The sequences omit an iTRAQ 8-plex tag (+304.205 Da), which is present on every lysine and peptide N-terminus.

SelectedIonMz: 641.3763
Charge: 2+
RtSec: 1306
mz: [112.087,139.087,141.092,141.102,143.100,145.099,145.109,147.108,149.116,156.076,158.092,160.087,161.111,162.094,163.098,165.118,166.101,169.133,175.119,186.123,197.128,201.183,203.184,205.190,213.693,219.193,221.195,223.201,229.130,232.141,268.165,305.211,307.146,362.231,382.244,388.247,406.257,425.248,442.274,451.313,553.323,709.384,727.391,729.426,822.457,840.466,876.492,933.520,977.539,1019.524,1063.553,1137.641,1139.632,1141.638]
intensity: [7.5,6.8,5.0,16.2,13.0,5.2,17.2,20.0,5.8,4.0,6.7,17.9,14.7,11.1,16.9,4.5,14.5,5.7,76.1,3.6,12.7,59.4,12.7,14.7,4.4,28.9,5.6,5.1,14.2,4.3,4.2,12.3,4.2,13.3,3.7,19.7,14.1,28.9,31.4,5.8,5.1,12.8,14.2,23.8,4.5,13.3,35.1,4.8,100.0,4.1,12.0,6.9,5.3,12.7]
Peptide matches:
- TFSSIPVAR - 0.99
Modifications: only the fixed ones
Error: -1.2 ppm
Matched intensity: 37%
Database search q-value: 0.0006
From protein: Cytoplasmic dynein 1 heavy chain 1 (A0A3Q1GM75)
Taxon: Acanthochromis polyacanthus
Observed mass: 1280.738 Da
Fragment ions:
  175.119 y1
  876.492 y8
  442.274 y4
  425.248 y4-NH3
  729.426 y7
  727.391 b4
  229.130 y2-NH3
  406.257 b1
  840.466 b5
  709.384 b4-H2O
  305.211 cleaved tag
  112.087 Imm-R-NH3
  158.092 y1-NH3
  553.323 b2
  822.457 b5-H2O
  268.165 int. PVA

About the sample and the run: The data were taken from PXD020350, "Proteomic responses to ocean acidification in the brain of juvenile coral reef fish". The sample was obtained from Acanthochromis polyacanthus. Sample conditions: material: whole brain; time: juvenile, 5 weeks old; extract: protein, tryptic peptides, SCX fractionated; mixed channels: control and elevated CO2 (short-term, long-term, inter-generational) for sensitive and tolerant parental phenotypes. Cleaved with trypsin. The experiment used Q Exactive HF as its mass spectrometer.